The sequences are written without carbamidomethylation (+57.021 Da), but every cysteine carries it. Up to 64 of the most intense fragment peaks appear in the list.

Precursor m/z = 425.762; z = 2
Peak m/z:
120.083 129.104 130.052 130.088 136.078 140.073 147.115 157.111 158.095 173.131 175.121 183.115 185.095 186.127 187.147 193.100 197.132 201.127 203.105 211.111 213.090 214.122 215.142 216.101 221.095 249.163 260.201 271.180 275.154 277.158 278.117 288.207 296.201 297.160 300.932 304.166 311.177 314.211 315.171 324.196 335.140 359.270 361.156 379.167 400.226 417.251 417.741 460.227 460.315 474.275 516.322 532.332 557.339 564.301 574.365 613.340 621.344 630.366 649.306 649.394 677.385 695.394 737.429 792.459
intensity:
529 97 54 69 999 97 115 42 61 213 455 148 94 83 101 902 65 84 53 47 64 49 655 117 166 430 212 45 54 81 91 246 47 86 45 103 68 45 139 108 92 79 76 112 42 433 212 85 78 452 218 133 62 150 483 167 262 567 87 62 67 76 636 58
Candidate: IYNTVLK
P(correct): 0.99
Other candidates: nothing close
Chemical formula: C40H67N9O11
Calculated mass: 849.4960 Da
Share of listed intensity explained: 36%
Cleavages seen: 6 of 6
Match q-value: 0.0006
Residues whose order the peaks leave open: none
Fragment matches: 147.115: y1, 260.201: y2, 359.270: y3, 460.315: y4, 574.365: y5, 737.429: y6, 277.158: b2, 129.104: y1-H2O, 130.088: y1-NH3, 557.339: y5-NH3, 249.163: a2, 417.251: parent-NH3++, 296.201: internal-TVL-H2O, 297.160: internal-NTV-H2O, 314.211: internal-TVL, 315.171: internal-NTV, 361.156: internal-YNT-H2O, 379.167: internal-YNT, 136.078: imm(Y)

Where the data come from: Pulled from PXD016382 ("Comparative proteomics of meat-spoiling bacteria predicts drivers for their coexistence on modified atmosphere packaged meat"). The enzyme used for digestion was trypsin. Recorded with HCD fragmentation (instrument: Q Exactive HF-X).